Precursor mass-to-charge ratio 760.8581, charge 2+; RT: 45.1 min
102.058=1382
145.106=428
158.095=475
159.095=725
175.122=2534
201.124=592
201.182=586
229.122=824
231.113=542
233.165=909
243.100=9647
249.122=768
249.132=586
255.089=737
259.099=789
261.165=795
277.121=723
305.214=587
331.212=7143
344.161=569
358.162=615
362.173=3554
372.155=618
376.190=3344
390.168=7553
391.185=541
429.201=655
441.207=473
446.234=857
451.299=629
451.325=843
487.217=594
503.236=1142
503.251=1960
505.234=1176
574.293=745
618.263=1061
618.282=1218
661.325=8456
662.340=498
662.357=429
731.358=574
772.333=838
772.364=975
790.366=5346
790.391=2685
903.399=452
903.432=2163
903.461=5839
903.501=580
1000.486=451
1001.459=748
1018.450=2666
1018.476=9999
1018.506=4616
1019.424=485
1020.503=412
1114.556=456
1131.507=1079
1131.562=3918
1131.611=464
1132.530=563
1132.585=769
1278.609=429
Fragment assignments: {"y1-NH3": 158.095, "y1": 175.122, "b2": 243.100, "y3": 331.212, "internal DLE": 358.162, "a3": 362.173, "b3-H2O": 372.155, "b3": 390.168, "y4-NH3": 429.201, "y4": 446.234, "b4": 503.251, "y5": 574.293, "b5": 618.282, "y6": 661.325, "b6": 731.358, "y7-H2O": 772.364, "y7": 790.366, "y8": 903.461, "y9-H2O": 1000.486, "y9-NH3": 1001.459, "y9": 1018.476, "y10-NH3": 1114.556, "y10": 1131.562, "y11": 1278.609}
First choice: [Acetyl]-AEFLDLESQDGVR
Conf.: 99%
Modifications: acetylation on the N-terminus
Molecular formula: C65H101N17O25
Theoretical neutral mass: 1519.7155 Da
Error: -9.1 ppm
Bond coverage: 10 of 12
Stretches of unproven order: A1-E2, G11-V12

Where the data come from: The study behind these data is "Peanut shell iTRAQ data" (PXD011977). In terms of species, the sample is from Arachis hypogaea. The digesting enzyme was trypsin. Mass spectrometer used: TripleTOF 5600.